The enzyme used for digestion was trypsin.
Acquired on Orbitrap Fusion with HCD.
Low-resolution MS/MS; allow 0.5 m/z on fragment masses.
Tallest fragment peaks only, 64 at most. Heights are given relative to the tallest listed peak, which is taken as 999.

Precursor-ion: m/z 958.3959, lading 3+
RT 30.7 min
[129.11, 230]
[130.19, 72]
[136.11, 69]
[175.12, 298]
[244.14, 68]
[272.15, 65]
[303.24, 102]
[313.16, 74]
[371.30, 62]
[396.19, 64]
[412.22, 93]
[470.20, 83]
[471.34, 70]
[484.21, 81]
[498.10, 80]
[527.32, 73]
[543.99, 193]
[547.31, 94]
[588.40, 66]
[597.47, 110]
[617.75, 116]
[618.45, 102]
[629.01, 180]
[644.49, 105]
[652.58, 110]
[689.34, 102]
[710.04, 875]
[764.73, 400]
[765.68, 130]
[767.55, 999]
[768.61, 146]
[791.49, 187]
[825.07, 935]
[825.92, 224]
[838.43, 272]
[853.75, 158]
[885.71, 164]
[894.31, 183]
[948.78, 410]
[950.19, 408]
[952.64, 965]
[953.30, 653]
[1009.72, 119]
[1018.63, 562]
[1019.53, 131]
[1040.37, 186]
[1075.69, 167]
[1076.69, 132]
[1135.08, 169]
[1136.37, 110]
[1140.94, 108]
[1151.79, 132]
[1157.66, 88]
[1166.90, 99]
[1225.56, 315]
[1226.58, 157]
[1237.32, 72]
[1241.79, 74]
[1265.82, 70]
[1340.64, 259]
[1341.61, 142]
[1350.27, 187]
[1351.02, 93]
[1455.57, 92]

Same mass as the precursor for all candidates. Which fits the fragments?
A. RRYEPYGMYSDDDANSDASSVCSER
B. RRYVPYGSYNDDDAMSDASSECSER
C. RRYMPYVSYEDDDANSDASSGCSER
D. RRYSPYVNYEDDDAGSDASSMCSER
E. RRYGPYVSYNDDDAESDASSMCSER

A - RRYEPYGMYSDDDANSDASSVCSER. Counting the matched b and y ions gives 19 for A, 7 for B, 7 for C, 5 for D and 5 for E.

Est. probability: 99%
Peaks accounted for: 767.55: b12++ or y7+ | 952.64: precursor-H2O+++ | 825.07: b13++ | 710.04: b11++ | 953.30: y9+ | 1018.63: b17++ | 1225.56: y12+ | 175.12: y1+ | 838.43: y8+ | 1340.64: y13+ | 129.11: a1+ | 1350.27: b24++ or y24-H2O++ | 1040.37: y10+ | 1135.08: y21++ | 1226.58: y12+ isotope | 1341.61: y13+ isotope | 1009.72: b17-H2O++ | 652.58: b10++ | 1140.94: b20++ | 303.24: b4++ | 1455.57: y14+ | 313.16: b2+ | 527.32: b8++ | 136.11: imm Y | 588.40: b4-NH3+